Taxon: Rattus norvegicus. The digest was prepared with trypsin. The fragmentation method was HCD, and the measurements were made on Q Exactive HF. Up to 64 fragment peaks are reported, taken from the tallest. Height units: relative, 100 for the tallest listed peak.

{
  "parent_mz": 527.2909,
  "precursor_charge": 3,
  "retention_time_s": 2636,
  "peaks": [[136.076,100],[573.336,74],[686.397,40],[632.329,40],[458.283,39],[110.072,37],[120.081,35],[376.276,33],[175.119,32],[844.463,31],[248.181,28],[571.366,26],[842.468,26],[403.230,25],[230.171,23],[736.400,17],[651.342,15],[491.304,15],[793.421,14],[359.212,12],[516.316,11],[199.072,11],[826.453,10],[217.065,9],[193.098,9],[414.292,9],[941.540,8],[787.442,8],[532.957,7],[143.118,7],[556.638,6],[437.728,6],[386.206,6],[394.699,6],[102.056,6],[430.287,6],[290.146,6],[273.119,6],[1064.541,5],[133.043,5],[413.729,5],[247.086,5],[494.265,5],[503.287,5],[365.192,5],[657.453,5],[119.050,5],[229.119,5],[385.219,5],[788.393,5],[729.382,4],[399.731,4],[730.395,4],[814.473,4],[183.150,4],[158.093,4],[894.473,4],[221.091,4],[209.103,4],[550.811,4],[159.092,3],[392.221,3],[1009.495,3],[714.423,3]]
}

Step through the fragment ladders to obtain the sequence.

The precursor is at m/z 527.2909, its charge is 3+, and its neutral mass is 1578.851 Da.

y series, read from the C-terminus, starting from water plus a proton (19.018):
y1 175.119: +156.101 = R
y2 290.146: +115.027 = D
y3 403.230: +113.084 = L/I
y4 516.316: +113.086 = L/I
y5 573.336: +57.020 = G
y6 736.400: +163.064 = Y
y7 793.421: +57.021 = G
y8 894.473: +101.052 = T
y9 1009.495: +115.022 = D
The gap from the last y ion to the whole peptide (MH+) is 570.36, which corresponds to a gap (residues unknown)

For the b series, read from the N-terminus and start from a proton (1.007):
b1 359.212: +358.205 = E with the terminal +229.16
b2 458.283: +99.071 = V
b3 571.366: +113.083 = L/I
b4 686.397: +115.031 = D
b5 787.442: +101.045 = T
b6 844.463: +57.021 = G
b8 1064.541: +220.078 = a gap, perhaps G + Y

The assignment is (+229.16)-EVIDTGYGILDR, and calculation gives its mass as 1578.846 Da. The steps do not tell L from I, so the letters chosen there are not shown by the ladders.

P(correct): 0.99
Fragment ions: 136.076 (imm(Y)), 573.336 (y5), 686.397 (b4), 458.283 (b2), 175.119 (y1), 844.463 (b6), 571.366 (b3), 403.230 (y3), 230.171 (tag ion), 736.400 (y6), 793.421 (y7), 359.212 (b1), 516.316 (y4), 826.453 (b6-H2O), 193.098 (internal GY-CO), 787.442 (b5), 386.206 (y3-NH3), 102.056 (imm(E)), 430.287 (a2), 290.146 (y2), 273.119 (y2-NH3), 1064.541 (b8), 229.119 (internal ID), 385.219 (y3-H2O), 158.093 (y1-NH3), 894.473 (y8), 221.091 (internal GY), 1009.495 (y9)